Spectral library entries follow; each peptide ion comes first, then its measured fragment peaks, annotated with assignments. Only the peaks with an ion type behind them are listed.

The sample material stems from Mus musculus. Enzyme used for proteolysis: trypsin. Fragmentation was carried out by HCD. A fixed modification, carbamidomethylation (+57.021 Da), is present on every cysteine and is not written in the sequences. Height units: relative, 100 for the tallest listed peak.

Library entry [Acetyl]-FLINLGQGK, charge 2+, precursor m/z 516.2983
```
84.081 / 3.8 immonium K-NH3
86.097 / 15.8 immonium L/I
120.081 / 33.6 immonium F
129.102 / 3.8 y1-H2O
162.091 / 100.0 a1
204.135 / 10.9 y2
228.134 / 11.7 int(IN)
275.175 / 88.6 a2
285.156 / 11.3 b2-H2O
303.170 / 39.2 b2
314.183 / 4.1 y3-H2O
315.165 / 4.0 y3-NH3
332.192 / 5.8 y3
341.215 / 3.8 int(LIN)
389.213 / 26.2 y4
502.299 / 15.1 y5
599.312 / 6.9 y6-NH3
616.341 / 37.5 y6
712.396 / 4.2 y7-NH3
729.424 / 43.2 y7
842.510 / 6.1 y8
```
Confidence: 85%